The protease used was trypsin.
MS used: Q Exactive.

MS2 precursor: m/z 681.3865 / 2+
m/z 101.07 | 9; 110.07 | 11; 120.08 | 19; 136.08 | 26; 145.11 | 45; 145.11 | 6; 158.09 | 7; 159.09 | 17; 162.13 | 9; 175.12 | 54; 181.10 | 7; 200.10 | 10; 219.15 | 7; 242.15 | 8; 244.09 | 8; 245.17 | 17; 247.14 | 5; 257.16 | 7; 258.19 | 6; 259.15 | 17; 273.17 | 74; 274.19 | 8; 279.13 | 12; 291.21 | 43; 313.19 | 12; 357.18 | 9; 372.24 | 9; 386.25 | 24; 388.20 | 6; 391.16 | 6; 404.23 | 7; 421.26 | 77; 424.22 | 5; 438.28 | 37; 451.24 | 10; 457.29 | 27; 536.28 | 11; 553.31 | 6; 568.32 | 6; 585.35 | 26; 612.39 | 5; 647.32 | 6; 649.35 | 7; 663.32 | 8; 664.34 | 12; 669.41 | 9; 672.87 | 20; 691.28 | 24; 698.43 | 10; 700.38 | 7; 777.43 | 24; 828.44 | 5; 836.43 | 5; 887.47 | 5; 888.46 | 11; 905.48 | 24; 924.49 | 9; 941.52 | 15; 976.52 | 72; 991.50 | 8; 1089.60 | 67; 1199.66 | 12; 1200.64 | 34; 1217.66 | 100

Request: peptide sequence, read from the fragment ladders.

The precursor ion (m/z 681.3865, charge 2+) has a neutral mass of 1360.758 Da.

From a start of water plus a proton (19.018), the y ions read from the C-terminal end:
y1 175.12: +156.10 = R
y2 274.19: +99.07 = V
y3 421.26: +147.07 = F
y4 536.28: +115.02 = D
y5 664.34: +128.06 = Q
y6 777.43: +113.09 = L/I
y7 905.48: +128.05 = Q
y8 976.52: +71.04 = A
y9 1089.60: +113.08 = L/I
Whole peptide (MH+) minus the last y ion: 272.17 = Q with the terminal +144.10

b fragments, read from the N-terminus, starting with one proton (1.007):
b1 273.17: +272.16 = Q with the terminal +144.10
b2 386.25: +113.08 = L/I
b3 457.29: +71.04 = A
b4 585.35: +128.06 = Q
b5 698.43: +113.08 = L/I
b7 941.52: +243.09 = a gap that may be D + Q, or E + N, or G + W (this step gives no order)
What is left from the last b ion to MH+ less water: 402.24 = residues left unassigned

We match the spectrum to [iTRAQ4plex]-QIAQLQDFVR, calculated mass 1360.758 Da. The steps do not tell L from I, so the letters chosen there are not shown by the ladders.

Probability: 0.99
Fragment ions: 101.07: imm(Q) | 120.08: imm(F) | 145.11: cleaved tag | 158.09: y1-NH3 | 175.12: y1 | 200.10: int(AQ) | 219.15: int(FV-CO) | 242.15: int(QL) | 244.09: int(QD) | 245.17: a1 | 247.14: int(FV) | 257.16: y2-NH3 | 273.17: b1 | 274.19: y2 | 313.19: int(IAQ) | 357.18: int(LQD) | 386.25: b2 | 391.16: int(QDF) | 404.23: y3-NH3 | 421.26: y3 | 457.29: b3 | 536.28: y4 | 568.32: b4-NH3 | 585.35: b4 | 647.32: y5-NH3 | 664.34: y5 | 672.87: precursor-NH3²⁺ | 698.43: b5 | 777.43: y6 | 887.47: y7-H2O | 888.46: y7-NH3 | 905.48: y7 | 924.49: b7-NH3 | 941.52: b7 | 976.52: y8 | 1089.60: y9